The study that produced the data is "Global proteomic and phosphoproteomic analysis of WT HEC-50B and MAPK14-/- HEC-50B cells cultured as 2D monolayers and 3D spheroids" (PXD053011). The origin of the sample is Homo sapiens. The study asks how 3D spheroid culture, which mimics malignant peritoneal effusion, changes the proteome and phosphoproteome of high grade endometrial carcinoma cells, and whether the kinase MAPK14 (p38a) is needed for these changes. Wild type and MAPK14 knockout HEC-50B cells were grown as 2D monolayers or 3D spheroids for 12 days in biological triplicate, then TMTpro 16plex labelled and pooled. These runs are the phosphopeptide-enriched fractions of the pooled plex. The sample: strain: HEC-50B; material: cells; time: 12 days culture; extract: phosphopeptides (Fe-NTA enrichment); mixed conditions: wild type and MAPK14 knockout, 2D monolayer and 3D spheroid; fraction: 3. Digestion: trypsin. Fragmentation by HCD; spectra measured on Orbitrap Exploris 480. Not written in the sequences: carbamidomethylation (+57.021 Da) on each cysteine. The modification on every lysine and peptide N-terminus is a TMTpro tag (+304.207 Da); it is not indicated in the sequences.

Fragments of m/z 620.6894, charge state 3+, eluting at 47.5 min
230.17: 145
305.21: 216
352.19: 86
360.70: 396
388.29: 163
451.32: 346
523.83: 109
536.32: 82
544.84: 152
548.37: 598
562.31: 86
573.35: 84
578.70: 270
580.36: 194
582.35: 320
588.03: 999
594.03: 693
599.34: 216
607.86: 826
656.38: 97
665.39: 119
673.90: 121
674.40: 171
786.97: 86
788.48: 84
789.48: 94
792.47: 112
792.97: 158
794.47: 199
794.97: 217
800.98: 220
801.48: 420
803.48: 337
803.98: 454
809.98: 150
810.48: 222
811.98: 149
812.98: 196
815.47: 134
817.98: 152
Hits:
1. IRNPFRGS[Phospho]PK, probability 90%
Precursor error: +1.9 ppm | Matched intensity: 34% | Protein: Zinc finger protein 638 (ZNF638, Q14966) | Residues: 545-554 | Protein's organism: Homo sapiens | Neutral mass: 1859.046 Da
Marked peaks:
230.17: 145 ?
305.21: 216 intact tag
352.19: 86 ?
360.70: 396 ?
388.29: 163 ?
451.32: 346 y1
523.83: 109 ?
536.32: 82 b6-17^2
544.84: 152 b6^2
548.37: 598 y2
562.31: 86 ?
573.35: 84 b7^2
578.70: 270 ?
580.36: 194 ?
582.35: 320 ?
588.03: 999 parent-98^3
594.03: 693 ?
599.34: 216 ?
607.86: 826 b8-98^2
656.38: 97 b9-98^2
665.39: 119 ?
673.90: 121 ?
674.40: 171 ?
786.97: 86 ?
788.48: 84 ?
789.48: 94 ?
792.47: 112 ?
792.97: 158 ?
794.47: 199 ?
794.97: 217 ?
800.98: 220 ?
801.48: 420 ?
803.48: 337 ?
803.98: 454 ?
809.98: 150 ?
810.48: 222 ?
811.98: 149 ?
812.98: 196 ?
815.47: 134 ?
817.98: 152 ?